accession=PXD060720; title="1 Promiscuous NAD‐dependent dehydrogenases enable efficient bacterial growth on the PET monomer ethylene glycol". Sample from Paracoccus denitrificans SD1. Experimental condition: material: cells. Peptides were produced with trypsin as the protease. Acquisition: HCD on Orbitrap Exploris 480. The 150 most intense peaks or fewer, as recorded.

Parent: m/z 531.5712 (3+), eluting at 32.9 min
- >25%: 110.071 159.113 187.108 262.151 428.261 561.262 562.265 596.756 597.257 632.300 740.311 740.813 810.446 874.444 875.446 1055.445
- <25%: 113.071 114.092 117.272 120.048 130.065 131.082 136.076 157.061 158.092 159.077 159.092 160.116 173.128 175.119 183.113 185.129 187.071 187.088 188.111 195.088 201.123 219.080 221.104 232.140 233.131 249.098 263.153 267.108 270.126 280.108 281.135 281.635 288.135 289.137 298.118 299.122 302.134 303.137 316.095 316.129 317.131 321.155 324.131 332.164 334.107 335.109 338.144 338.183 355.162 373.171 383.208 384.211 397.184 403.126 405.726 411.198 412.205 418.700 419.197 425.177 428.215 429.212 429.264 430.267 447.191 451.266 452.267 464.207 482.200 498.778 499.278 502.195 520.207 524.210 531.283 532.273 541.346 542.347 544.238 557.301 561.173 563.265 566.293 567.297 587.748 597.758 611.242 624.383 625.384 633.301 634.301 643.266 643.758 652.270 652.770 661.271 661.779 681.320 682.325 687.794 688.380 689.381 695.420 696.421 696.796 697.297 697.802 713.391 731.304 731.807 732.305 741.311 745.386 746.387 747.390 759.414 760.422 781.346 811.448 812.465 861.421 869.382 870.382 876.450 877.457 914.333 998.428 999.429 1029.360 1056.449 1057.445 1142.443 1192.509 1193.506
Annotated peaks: {"110.071": "H immonium", "136.076": "Y immonium", "158.092": "y1-NH3", "173.128": "a2", "175.119": "y1", "183.113": "b2-H2O", "201.123": "b2", "321.155": "y2-NH3", "324.131": "int(EHG)", "338.144": "int(AEH)", "338.183": "y2", "425.177": "int(SAEH)", "451.266": "y3", "452.267": "y3 isotope", "566.293": "y4", "567.297": "y4 isotope", "587.748": "y10-H2O 2+", "596.756": "y10 2+", "597.257": "y10 2+ isotope", "597.758": "y10 2+ 2nd isotope", "652.270": "y11-H2O 2+", "652.770": "y11-H2O 2+ isotope", "661.271": "y11 2+", "661.779": "y11 2+ isotope", "681.320": "y5", "682.325": "y5 isotope", "687.794": "y12-H2O 2+", "696.796": "y12 2+", "697.297": "y12 2+ isotope", "697.802": "y12 2+ 2nd isotope", "731.304": "y13-H2O 2+", "731.807": "y13-H2O 2+ isotope", "732.305": "y13-H2O 2+ 2nd isotope", "740.311": "y13 2+", "740.813": "y13 2+ isotope", "741.311": "y13 2+ 2nd isotope", "781.346": "b8", "869.382": "y7", "870.382": "y7 isotope", "998.428": "y8", "999.429": "y8 isotope", "1055.445": "y9", "1056.449": "y9 isotope", "1057.445": "y9 2nd isotope", "1142.443": "b11", "1192.509": "y10", "1193.506": "y10 isotope"}
Peptide matches:
1. ISAEHGEGMDDLYR, secure
Monoisotopic mass: 1591.6937 Da
Mass error: -1.2 ppm
Share of listed intensity explained: 35%
Bonds covered: 13 of 13
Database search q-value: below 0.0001
Protein match: GTPase Der (der, A1B4S0)
Residues: 144-157
Organism: Paracoccus denitrificans
Order taken from the database: none
Further peaks fit a co-eluting peptide: SVDAM(+15.99)IPVGR (2+, m/z 530.78): b2 187.108, y2 232.140, b3 302.134, b4 373.171, y4 428.261, b5 520.207, y5 541.346, y6 688.380, y7 759.414, y8 874.444